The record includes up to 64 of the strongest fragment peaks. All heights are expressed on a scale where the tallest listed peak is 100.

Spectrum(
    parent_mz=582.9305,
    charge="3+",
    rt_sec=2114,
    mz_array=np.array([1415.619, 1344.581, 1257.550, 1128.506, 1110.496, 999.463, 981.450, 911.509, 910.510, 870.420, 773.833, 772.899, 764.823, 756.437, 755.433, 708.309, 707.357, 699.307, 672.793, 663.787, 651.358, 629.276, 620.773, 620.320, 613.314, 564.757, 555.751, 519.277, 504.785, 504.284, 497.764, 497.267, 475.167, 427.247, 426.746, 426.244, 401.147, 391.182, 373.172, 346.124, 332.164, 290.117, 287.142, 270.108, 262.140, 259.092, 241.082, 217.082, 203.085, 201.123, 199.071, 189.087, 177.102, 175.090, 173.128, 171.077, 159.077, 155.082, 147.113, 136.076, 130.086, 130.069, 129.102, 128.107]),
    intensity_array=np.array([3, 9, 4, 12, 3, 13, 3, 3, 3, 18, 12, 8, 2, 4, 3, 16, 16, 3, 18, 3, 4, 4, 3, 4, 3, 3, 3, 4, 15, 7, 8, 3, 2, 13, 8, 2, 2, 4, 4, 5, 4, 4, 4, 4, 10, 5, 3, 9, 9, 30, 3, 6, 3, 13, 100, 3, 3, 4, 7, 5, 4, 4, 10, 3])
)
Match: SLMASEEEYSTKEDK, probability 99%
Modifications: none
Chemical formula: C72H115N17O31S
Monoisotopic mass: 1745.7666 Da
Error: +1.8 ppm
Matched intensity: 78%
Neutral mass: 1745.770 Da
Ions assigned: y1-H2O+ = 129.102 | y1-NH3+ = 130.086 | immonium Y = 136.076 | y1+ = 147.113 | int(AS) = 159.077 | int(ST-H2O) = 171.077 | a2+ = 173.128 | int(MA-CO) = 175.090 | int(ST) = 189.087 | int(SE-H2O) = 199.071 | b2+ = 201.123 | int(MA) = 203.085 | int(SE) = 217.082 | int(EE-H2O) = 241.082 | int(EE) = 259.092 | y2+ = 262.140 | int(MAS) = 290.117 | b3+ = 332.164 | int(SEE) = 346.124 | y3-H2O+ = 373.172 | y3+ = 391.182 | int(SEEE) = 475.167 | y4+ = 519.277 | y9-H2O++ = 555.751 | y9++ = 564.757 | y5+ = 620.320 | y10++ = 629.276 | y11-H2O++ = 663.787 | y11++ = 672.793 | y12-H2O++ = 699.307 | y6+ = 707.357 | y12++ = 708.309 | y13-H2O++ = 764.823 | y13++ = 773.833 | y7+ = 870.420 | y8-H2O+ = 981.450 | y8+ = 999.463 | y9-H2O+ = 1110.496 | y9+ = 1128.506 | y10+ = 1257.550 | y11+ = 1344.581 | y12+ = 1415.619

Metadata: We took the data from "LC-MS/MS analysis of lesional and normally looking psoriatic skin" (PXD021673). The material is from Homo sapiens. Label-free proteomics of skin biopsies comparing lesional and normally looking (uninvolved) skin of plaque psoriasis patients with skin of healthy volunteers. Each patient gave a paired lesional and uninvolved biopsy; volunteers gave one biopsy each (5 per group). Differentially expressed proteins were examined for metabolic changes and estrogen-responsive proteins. Recorded for this sample: material: healthy skin; clinical group: healthy volunteer. Digested with trypsin. Spectra were acquired by HCD fragmentation; the instrument was Q Exactive.